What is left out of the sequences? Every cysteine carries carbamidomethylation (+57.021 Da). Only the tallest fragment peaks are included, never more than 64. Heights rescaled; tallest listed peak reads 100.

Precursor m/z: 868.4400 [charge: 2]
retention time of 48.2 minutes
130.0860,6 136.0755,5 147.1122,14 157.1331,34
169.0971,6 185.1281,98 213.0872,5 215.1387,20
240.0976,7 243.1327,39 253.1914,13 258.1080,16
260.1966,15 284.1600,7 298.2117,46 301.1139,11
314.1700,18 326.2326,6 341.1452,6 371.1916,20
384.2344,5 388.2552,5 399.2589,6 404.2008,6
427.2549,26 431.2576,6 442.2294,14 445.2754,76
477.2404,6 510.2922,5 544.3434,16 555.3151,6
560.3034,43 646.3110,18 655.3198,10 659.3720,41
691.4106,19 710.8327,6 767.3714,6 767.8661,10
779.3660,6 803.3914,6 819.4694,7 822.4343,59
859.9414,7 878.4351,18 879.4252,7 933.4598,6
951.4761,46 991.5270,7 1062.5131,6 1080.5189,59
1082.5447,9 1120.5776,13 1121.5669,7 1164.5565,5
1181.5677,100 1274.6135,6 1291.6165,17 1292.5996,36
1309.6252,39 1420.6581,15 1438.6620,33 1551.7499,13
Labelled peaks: 147.1122 = y1, 260.1966 = y2, 388.2552 = y3, 445.2754 = y4, 560.3034 = y5, 659.3720 = y6, 822.4343 = y7, 951.4761 = y8, 1080.5189 = y9, 1181.5677 = y10, 1309.6252 = y11, 655.3198 = y11++, 1438.6620 = y12, 1551.7499 = y13, 185.1281 = b2, 298.2117 = b3, 427.2549 = b4, 555.3151 = b5, 130.0860 = y1-NH3, 933.4598 = y8-H2O, 1062.5131 = y9-H2O, 1292.5996 = y11-NH3, 646.3110 = y11-H2O++, 1420.6581 = y12-H2O, 710.8327 = y12-H2O++, 767.3714 = y13-H2O++, 767.8661 = y13-NH3++, 803.3914 = y14-NH3++, 157.1331 = a2, 399.2589 = a4, 215.1387 = int. LE-CO, 240.0976 = int. EQ-H2O, 243.1327 = int. LE, 258.1080 = int. EQ, 301.1139 = int. N[Deamidated]GQ, 314.1700 = int. ALE, 371.1916 = int. LEQ, 442.2294 = int. ALEQ, 136.0755 = Imm-Y
Ranked matches: {"IALEQTEEYVN[Deamidated]GQLK": "very strong, 99%"}
PTMs: deamidation on N11; Elemental formula: C76H122N18O28; Matched intensity: 83%; Precursor neutral mass: 1734.865 Da

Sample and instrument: The sample was obtained from Homo sapiens. Dissociation method: HCD.